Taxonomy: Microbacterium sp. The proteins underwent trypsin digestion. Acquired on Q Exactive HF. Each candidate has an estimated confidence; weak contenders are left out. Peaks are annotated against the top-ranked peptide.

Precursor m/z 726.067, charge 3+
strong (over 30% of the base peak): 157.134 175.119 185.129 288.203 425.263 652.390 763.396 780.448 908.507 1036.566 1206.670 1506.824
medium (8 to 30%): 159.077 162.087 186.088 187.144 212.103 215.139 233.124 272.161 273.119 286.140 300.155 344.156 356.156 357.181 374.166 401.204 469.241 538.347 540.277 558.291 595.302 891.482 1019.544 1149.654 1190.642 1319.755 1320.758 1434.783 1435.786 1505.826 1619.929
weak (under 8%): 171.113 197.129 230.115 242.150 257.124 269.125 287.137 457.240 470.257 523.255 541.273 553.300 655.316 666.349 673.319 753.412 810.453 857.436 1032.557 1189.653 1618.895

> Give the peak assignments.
[(157.134, "a2"), (159.077, "internal AS"), (171.113, "internal LG"), (175.119, "y1"), (185.129, "b2"), (186.088, "internal GQ"), (187.144, "internal TL-CO"), (197.129, "internal TL-H2O"), (212.103, "internal QT-H2O"), (215.139, "internal TL"), (230.115, "internal QT"), (242.150, "internal LQ"), (257.124, "internal QQ"), (269.125, "internal GQT-H2O"), (272.161, "b3"), (273.119, "internal SGQ"), (286.140, "internal DLG"), (287.137, "internal GQT"), (288.203, "y2"), (300.155, "internal LAD"), (344.156, "internal ASGQ"), (374.166, "internal SGQT"), (401.204, "internal TLAD"), (425.263, "y3"), (457.240, "b5"), (538.347, "y4"), (540.277, "b6-H2O"), (558.291, "b6"), (652.390, "y5"), (753.412, "y13++"), (780.448, "y6"), (857.436, "b9"), (891.482, "y7-NH3"), (908.507, "y7"), (1019.544, "y8-NH3"), (1036.566, "y8"), (1149.654, "y9"), (1189.653, "y10-NH3"), (1206.670, "y10"), (1319.755, "y11"), (1320.758, "y11 M+1"), (1434.783, "y12"), (1435.786, "y12 M+1"), (1505.826, "y13"), (1506.824, "y13 M+1"), (1618.895, "y14")]

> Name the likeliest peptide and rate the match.
IASGQTLADLGLQQQNLHLR (99%)

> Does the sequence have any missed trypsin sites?
No missed sites.